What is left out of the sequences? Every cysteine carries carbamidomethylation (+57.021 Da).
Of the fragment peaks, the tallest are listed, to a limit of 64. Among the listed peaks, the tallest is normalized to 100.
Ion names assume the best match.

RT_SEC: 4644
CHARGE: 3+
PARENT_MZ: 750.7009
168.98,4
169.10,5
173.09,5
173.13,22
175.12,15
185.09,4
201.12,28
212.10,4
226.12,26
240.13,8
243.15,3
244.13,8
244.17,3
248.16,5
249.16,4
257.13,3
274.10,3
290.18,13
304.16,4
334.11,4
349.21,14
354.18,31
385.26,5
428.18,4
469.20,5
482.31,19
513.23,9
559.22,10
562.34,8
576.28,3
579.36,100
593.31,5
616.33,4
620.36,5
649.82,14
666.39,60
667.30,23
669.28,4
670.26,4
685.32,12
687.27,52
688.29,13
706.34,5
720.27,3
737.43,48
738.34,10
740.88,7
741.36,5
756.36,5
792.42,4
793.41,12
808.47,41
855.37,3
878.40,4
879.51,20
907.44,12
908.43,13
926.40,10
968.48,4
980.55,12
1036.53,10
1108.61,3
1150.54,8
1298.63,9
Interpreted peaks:
175.12 y1 +R
385.26 y3 +PL
482.31 y4 +P
579.36 y5 +P
290.18 y5++
666.39 y6 +S
737.43 y7 +A
808.47 y8 +A
879.51 y9 +A
980.55 y10 +T
1108.61 y12 +GA
334.11 b3 +MSD
559.22 b5 +PQ
687.27 b6 +Q
855.37 b8 +PA
926.40 b9 +A
562.34 y5-NH3
670.26 b6-NH3
169.10 PA internal
173.09 AT internal
185.09 SP internal
226.12 PQ internal
240.13 PAA internal
244.13 ATA internal
257.13 QQ internal
274.10 SEG internal
354.18 PQQ internal
428.18 SDPQ internal
469.20 DPQQ internal
513.23 PAASEG internal
593.31 PQQPAA internal
Proposed sequence: MSDPQQPAASEGATAAASPPPLR
How sure: secure
Also possible: nothing close
Chemical formula: C94H152N28O34S; Calculated mass: 2249.0746 Da

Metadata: The study's record names Macaca mulatta and Rattus norvegicus. Recorded for this sample: material: dorsolateral prefrontal cortex; time: 28.6 years of age; age group: aged; extract: heat-stable fraction, total lysate (unenriched). Protein cleavage by trypsin. Acquired on Q Exactive.